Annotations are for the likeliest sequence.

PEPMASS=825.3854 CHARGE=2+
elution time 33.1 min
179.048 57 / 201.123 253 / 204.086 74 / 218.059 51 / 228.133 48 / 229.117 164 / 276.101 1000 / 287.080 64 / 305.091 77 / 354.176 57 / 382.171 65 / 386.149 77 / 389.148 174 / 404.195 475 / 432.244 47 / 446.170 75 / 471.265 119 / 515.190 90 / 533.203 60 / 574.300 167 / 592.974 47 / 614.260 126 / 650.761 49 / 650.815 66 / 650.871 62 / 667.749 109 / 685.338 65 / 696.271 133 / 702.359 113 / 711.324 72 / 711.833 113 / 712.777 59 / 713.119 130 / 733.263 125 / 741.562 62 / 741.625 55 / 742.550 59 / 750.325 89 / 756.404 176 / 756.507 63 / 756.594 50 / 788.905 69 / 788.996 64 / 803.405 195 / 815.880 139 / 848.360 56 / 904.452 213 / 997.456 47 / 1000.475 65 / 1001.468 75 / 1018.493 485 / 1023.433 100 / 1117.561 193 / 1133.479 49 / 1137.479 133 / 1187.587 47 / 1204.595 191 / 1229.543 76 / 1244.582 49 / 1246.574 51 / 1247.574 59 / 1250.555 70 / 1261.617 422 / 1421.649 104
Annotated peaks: 179.048: y1; 276.101: y2; 404.195: y3; 574.300: y5; 702.359: y6; 803.405: y7; 904.452: y8; 1018.493: y9; 1117.561: y10; 1204.595: y11; 1261.617: y12; 1421.649: y13; 711.324: y13 2+; 229.117: b2; 389.148: b3; 446.170: b4; 533.203: b5; 1133.479: b11; 1246.574: b12; 685.338: y6-NH3; 1001.468: y9-NH3; 1244.582: y12-NH3; 515.190: b5-H2O; 614.260: b6-H2O; 1229.543: b12-NH3; 201.123: a2; 218.059: internal-C(cam)G; 287.080: internal-C(cam)GS-H2O; 305.091: internal-C(cam)GS; 1247.574: b12 isotope
Match: DLC(cam)GSVNTTQGLKPC(cam)
Confidence: 0.99
PTMs: carbamidomethylation on C3 and carbamidomethylation on C15
Formula: C66H112N20O25S2
Calculated monoisotopic mass: 1648.7549 Da
Precursor mass error: +0.8 ppm
Measured neutral mass: 1648.756 Da
Residues whose order the peaks leave open: D1-L2

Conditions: Sample from Arabidopsis thaliana. Experimental condition: material: seedlings, MIK2-HA gel band; genotype: 35S::MIK2-HA overexpression; time: 2 weeks; medium: 1/2 MS plates; extract: anti-HA immunoprecipitation, in-gel trypsin digest. The proteins had been digested by trypsin. Fragment spectra were generated by HCD and measured on Orbitrap Fusion Lumos.